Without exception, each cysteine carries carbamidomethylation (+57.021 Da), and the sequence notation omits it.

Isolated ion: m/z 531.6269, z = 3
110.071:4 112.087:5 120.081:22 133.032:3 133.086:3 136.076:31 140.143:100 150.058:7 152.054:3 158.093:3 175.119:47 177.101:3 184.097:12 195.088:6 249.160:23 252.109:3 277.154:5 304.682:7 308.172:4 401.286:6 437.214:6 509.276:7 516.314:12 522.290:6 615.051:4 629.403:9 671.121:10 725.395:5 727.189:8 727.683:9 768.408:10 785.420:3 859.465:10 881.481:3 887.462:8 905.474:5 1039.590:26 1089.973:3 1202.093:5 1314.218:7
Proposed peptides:
1. GHLEIGEK[+100.0160]LDIIR	99%
Formula: C70H117N19O23
Intensity explained: 24%
Taxon: Mus musculus
Precursor neutral mass: 1591.859 Da
Peak labels:
- y1, 175.12
- y3, 401.29
- y4, 516.31
- y5, 629.40
- y8²⁺, 522.29
- b2, 195.09
- b3, 308.17
- b4, 437.21
- y1-NH3, 158.09
- imm H, 110.07
- imm R-NH3, 112.09

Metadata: Sample from Mus musculus. Sample details: strain: C57BL/6; material: brain tissue; treatment: sham (saline injection); time: 3 days after surgery; extract: succinyllysine-enriched peptides. Peptides were produced with trypsin as the protease. Instrument: Q Exactive HF; fragmentation: HCD.